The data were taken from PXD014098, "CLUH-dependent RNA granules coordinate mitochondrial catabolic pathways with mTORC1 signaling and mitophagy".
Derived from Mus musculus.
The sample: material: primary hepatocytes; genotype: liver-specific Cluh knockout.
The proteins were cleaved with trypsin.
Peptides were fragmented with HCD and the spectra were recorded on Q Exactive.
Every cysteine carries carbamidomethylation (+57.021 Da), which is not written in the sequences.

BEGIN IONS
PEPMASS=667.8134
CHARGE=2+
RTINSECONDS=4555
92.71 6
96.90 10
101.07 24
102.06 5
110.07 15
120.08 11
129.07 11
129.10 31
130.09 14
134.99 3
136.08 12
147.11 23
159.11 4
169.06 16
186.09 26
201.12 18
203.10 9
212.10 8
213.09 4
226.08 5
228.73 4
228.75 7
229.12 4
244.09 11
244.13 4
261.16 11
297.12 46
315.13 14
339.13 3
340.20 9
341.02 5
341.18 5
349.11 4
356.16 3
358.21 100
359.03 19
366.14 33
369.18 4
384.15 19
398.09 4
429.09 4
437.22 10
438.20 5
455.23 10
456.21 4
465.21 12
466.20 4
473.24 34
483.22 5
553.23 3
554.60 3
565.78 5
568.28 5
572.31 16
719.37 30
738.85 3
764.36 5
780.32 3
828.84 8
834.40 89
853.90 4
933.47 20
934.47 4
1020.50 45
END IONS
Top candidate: EGQSVDFVDPNK
Assignment confidence: almost certain
Other contenders: none close
Molecular formula: C57H87N15O22
Bond coverage: 9 of 11
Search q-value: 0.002
Protein match: Carbamoyl-phosphate synthase [ammonia], mitochondrial (Cps1, Q8C196)
Measured neutral mass: 1333.612 Da
Specificity: one end was not made by the enzyme
Order taken from the database: E1-Q3
Peak annotations: 101.07 immonium Q; 102.06 a1; 120.08 immonium F; 129.10 y1-H2O; 130.09 y1-NH3; 147.11 y1; 169.06 b2-H2O; 186.09 int GQ; 212.10 int PN; 213.09 int DP; 244.13 y2-NH3; 261.16 y2; 297.12 b3-H2O; 315.13 b3; 340.20 y3-H2O; 341.18 y3-NH3; 358.21 y3; 384.15 b4-H2O; 455.23 y4-H2O; 456.21 y4-NH3; 473.24 y4; 483.22 b5-H2O; 565.78 y10-H2O^2; 572.31 y5; 719.37 y6; 834.40 y7; 933.47 y8; 1020.50 y9